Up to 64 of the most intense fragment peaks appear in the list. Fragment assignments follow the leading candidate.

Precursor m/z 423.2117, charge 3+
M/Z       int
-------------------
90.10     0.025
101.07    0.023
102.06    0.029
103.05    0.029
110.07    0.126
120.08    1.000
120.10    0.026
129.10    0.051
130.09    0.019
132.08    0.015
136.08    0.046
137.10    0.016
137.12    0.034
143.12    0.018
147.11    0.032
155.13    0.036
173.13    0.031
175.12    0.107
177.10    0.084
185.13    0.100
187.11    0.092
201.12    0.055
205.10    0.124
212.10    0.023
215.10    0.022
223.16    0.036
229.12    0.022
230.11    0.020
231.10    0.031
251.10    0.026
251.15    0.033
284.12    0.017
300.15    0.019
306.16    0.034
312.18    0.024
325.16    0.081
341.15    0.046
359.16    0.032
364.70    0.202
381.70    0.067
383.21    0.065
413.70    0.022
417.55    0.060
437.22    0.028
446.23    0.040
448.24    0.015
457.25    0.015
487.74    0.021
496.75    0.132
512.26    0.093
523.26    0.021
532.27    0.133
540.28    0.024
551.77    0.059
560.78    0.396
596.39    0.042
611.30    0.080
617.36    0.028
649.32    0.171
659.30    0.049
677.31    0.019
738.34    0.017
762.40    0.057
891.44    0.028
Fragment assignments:
mz,ion
175.12,y1
312.18,y2
383.21,y3
512.26,y4
649.32,y5
325.16,y5²⁺
762.40,y6
381.70,y6²⁺
891.44,y7
446.23,y7²⁺
496.75,y8²⁺
532.27,y9²⁺
560.78,y10²⁺
205.10,b2
437.22,y7-H2O²⁺
487.74,y8-H2O²⁺
523.26,y9-H2O²⁺
551.77,y10-H2O²⁺
177.10,a2
212.10,int(GAT-H2O)
223.16,int(IH-CO)
230.11,int(GAT)
231.10,int(TE)
251.15,int(IH)
359.16,int(GATE)
102.06,immonium E
110.07,immonium H
120.08,immonium F
Matches:
  FGATEIHEAHR (confidence 99%)
Modified residues: none; Elemental formula: C55H82N18O17; Calculated monoisotopic mass: 1266.6105 Da; Cleavages seen: 10 of 10

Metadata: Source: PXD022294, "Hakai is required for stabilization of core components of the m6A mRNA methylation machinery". Organism: Drosophila melanogaster. Sample conditions: strain: S2R+; material: cells; silac mix: Hakai knockdown (heavy) vs lacZ control knockdown (light), forward. Enzyme used for proteolysis: trypsin. For these measurements the instrument was Q Exactive Plus and fragmentation was done by HCD.